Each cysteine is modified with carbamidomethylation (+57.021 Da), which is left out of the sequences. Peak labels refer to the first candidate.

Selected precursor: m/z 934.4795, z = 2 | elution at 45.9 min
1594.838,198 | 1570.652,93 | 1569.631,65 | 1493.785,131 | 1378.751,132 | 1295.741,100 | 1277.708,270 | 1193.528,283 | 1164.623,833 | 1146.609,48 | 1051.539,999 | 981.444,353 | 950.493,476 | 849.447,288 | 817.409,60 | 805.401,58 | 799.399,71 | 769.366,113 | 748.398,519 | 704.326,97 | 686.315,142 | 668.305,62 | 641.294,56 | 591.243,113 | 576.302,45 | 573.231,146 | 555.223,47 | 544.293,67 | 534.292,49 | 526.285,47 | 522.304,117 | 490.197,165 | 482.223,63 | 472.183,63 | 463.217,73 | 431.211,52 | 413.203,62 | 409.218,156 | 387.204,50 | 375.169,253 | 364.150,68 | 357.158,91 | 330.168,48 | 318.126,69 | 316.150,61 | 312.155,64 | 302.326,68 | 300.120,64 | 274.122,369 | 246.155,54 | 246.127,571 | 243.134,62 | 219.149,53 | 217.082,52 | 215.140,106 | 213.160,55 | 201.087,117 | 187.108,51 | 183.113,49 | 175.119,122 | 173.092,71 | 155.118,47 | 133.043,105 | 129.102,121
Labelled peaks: 175.119 (y1 +R), 246.155 (y2 +A), 409.218 (y3 +Y), 522.304 (y4 +I), 748.398 (y6 +PE), 849.447 (y7 +T), 950.493 (y8 +T), 1051.539 (y9 +T), 1164.623 (y10 +L), 1277.708 (y11 +L), 1378.751 (y12 +T), 1493.785 (y13 +D), 1594.838 (y14 +T), 274.122 (b2 +CL), 375.169 (b3 +T), 490.197 (b4 +D), 591.243 (b5 +T), 704.326 (b6 +L), 817.409 (b7 +L), 1146.609 (y10-H2O), 357.158 (b3-H2O), 472.183 (b4-H2O), 573.231 (b5-H2O), 686.315 (b6-H2O), 799.399 (b7-H2O), 133.043 (a1), 246.127 (a2), 215.140 (int(LT)), 217.082 (int(TD)), 243.134 (int(EI)), 312.155 (int(LTD-H2O)), 330.168 (int(LTD)), 431.211 (int(LTDT))
Best match: CLTDTLLTTTPEIYAR [0.99]
PTMs: only the fixed ones; Elemental formula: C81H134N20O28S; Calculated monoisotopic mass: 1866.9397 Da; Error: +2.5 ppm; Bond coverage: 13 of 15; Residues whose order the peaks leave open: C1-L2, P11-E12
Likely co-fragmented peptide: VFTDVLPDPDLGTCYR (2+, m/z 934.45): 463.217 (b4), 769.366 (y6), 981.444 (y8), 1193.528 (y10)

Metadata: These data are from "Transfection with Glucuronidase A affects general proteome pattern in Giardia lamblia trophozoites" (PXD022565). The analysed material came from Giardia duodenalis assemblage B. Recorded for this sample: strain: WBC6; material: trophozoites; genotype: wild type (untransfected); medium: modified TYI-S-33. For digestion, trypsin was used. Which instrument and fragmentation? Q Exactive HF and HCD.